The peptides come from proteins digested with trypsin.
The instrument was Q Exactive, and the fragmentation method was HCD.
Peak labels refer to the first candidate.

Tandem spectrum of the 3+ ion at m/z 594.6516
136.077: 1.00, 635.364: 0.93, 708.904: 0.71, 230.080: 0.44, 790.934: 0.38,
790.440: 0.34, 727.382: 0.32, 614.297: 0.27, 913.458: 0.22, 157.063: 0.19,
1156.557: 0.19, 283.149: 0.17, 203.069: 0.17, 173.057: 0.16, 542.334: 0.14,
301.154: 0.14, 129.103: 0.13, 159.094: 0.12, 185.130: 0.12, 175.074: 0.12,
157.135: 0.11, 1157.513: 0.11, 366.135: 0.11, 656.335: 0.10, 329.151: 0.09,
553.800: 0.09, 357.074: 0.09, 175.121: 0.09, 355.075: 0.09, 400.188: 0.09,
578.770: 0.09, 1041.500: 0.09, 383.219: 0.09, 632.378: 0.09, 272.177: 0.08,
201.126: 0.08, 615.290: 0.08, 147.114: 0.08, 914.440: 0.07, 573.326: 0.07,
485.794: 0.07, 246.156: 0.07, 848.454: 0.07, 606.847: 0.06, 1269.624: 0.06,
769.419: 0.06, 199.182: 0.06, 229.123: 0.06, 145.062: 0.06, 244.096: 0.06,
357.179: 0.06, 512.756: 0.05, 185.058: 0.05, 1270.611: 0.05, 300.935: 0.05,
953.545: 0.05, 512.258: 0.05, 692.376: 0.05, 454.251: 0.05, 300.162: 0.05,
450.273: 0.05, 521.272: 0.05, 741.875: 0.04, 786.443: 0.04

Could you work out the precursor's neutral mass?
Take the m/z, subtract 1.00728, multiply what remains by 3, and you get 1780.933 Da.

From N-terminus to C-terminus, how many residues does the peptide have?
15 amino acid residues.

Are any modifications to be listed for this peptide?
No modifications to list.

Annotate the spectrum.
175.121  y(1)
272.177  y(2)
450.273  y(7)^2
485.794  y(8)^2
542.334  y(9)^2
635.364  y(11)^2
708.904  y(12)^2
790.440  y(13)^2
203.069  b(2)
366.135  b(3)
656.335  y(5)-17
769.419  y(6)-17
953.545  y(8)-17
185.058  b(2)-18
175.074  a(2)
157.135  int(IA-28)
185.130  int(IA)
300.162  int(GEI)
136.077  imm Y

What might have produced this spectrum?
SDYFGEIALLMNRPR (confidence 0.90)

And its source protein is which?
cAMP-dependent protein kinase type I-alpha regulatory subunit (PRKAR1A, P10644), residues 321 to 335.

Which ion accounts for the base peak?
The signal at m/z 136.077 is annotated imm Y: the immonium ion of tyrosine.

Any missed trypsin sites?
Missed sites: 0.

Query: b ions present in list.
b2 and b3.